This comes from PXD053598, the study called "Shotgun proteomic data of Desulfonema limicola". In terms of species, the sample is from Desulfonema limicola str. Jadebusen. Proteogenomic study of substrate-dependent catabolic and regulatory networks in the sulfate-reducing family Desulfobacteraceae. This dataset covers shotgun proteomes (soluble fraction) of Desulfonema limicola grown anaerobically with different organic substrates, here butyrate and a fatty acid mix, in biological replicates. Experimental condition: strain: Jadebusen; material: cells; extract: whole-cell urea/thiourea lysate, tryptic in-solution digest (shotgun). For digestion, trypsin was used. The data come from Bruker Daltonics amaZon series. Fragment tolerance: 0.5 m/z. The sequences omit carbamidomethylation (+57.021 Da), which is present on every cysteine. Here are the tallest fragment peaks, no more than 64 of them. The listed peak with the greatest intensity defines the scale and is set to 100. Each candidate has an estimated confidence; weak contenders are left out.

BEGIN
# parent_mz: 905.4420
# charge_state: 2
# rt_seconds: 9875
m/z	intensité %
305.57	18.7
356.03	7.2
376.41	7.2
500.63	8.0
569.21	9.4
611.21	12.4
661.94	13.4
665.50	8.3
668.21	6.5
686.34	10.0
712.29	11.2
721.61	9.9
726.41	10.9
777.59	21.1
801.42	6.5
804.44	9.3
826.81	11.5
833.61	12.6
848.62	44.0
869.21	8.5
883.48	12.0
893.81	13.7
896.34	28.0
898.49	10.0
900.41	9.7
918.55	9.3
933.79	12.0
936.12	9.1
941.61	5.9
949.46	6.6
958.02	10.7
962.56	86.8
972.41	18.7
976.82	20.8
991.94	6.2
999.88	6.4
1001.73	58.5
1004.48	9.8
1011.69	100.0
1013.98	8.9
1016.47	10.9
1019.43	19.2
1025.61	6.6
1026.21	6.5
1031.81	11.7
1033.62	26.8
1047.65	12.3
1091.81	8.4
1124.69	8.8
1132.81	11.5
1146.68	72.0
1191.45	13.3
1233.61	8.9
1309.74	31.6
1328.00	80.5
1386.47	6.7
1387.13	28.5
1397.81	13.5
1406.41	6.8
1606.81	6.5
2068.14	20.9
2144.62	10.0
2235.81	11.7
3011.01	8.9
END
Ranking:
1) DIDDQVLYAIYPVTGK [99%]
PTMs: none; Elemental formula: C83H128N18O27; Monoisotopic mass: 1808.9196 Da; From protein: Pyruvate carboxylase subunit B, PycB-like (dnl_16480, A0A975GFN9); Taxon: Desulfonema limicola; Order taken from the database: D1-V6, P12-T14, G15-K16
Matched peaks: 569.21 b5-H2O | 686.34 b6 | 777.59 y7 | 848.62 y8 | 896.34 precursor-H2O(2+) | 962.56 b8 | 1011.69 y9 | 1016.47 b9-NH3 | 1033.62 b9 | 1124.69 y10 | 1146.68 b10 | 1309.74 b11 | 1606.81 b14